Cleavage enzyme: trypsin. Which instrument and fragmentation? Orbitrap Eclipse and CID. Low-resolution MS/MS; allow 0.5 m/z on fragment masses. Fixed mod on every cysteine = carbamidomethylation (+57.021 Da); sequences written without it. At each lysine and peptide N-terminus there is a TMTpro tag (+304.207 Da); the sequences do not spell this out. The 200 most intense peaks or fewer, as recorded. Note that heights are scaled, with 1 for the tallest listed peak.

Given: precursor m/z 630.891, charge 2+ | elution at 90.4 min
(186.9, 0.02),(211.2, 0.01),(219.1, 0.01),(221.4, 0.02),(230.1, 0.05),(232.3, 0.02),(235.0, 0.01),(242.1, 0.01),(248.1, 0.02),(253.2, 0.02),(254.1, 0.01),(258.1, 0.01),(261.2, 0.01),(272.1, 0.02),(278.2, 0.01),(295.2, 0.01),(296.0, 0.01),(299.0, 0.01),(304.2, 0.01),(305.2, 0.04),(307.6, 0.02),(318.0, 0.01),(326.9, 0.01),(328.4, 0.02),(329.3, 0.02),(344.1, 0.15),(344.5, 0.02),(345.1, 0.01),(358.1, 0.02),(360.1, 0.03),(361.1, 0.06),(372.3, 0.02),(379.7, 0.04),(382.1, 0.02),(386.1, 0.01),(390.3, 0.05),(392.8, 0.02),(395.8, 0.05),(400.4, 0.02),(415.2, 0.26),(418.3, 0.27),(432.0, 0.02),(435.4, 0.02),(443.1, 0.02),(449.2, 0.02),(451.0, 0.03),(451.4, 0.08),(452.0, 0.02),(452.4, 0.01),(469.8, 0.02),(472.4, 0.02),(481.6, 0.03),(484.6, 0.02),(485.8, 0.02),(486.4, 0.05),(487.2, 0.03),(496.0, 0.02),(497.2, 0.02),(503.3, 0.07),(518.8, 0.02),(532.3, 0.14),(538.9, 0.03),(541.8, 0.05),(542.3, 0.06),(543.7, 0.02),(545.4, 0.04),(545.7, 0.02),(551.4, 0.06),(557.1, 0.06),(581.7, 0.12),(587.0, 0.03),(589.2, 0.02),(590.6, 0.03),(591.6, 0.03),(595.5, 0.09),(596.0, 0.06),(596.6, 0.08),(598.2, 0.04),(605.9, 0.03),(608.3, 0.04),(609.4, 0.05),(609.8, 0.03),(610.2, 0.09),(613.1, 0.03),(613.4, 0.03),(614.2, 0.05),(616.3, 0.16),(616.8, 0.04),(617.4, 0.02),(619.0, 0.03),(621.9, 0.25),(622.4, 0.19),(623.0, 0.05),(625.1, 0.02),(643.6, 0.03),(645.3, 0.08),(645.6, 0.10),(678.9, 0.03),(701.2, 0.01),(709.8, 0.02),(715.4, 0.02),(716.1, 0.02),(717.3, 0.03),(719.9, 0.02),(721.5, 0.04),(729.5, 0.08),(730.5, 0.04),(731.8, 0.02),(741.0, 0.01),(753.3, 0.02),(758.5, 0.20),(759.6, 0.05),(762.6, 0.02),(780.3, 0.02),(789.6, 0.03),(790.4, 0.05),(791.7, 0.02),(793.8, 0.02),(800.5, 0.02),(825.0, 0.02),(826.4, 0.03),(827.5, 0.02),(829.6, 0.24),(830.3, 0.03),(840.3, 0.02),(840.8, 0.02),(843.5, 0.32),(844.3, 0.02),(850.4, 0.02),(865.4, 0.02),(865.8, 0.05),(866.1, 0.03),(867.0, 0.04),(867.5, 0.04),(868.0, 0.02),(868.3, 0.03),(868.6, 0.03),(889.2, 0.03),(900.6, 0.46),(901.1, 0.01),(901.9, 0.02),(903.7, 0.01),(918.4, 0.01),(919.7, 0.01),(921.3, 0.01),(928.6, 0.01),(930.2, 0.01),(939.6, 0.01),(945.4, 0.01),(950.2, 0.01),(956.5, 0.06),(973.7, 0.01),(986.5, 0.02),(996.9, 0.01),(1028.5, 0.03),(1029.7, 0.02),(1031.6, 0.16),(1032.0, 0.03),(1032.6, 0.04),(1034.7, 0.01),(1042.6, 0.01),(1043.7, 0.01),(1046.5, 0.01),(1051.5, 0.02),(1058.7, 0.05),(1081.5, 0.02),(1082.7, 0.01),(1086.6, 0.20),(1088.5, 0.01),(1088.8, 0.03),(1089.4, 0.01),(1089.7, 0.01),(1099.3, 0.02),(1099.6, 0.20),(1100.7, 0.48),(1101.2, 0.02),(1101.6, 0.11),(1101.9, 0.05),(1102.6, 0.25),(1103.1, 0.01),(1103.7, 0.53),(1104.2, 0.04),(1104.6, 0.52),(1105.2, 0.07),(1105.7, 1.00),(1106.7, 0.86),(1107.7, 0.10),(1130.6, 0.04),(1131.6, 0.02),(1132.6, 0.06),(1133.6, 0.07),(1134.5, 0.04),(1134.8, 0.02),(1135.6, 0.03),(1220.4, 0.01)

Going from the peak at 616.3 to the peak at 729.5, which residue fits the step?
Measured gap 113.2 versus residue mass 113.1: a match to leucine or isoleucine (L/I).

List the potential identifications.
LNLIAAWR
How sure: secure, 99%

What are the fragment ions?
y2 at 361.1, y4 at 503.3, y5 at 616.3, y6 at 729.5, y7 at 843.5, b1 at 418.3, b2 at 532.3, b3 at 645.6, b4 at 758.5, b5 at 829.6, b6 at 900.6, b7 at 1086.6, y2-NH3 at 344.1, y3-NH3 at 415.2, y7-NH3 at 826.4, a1 at 390.3, prec-H2O²⁺ at 621.9, b4 isotope at 759.6

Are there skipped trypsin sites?
No missed cleavages.

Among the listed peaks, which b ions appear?
b1, b2, b3, b4, b5, b6 and b7.

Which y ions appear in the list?
y2, y4, y5, y6 and y7.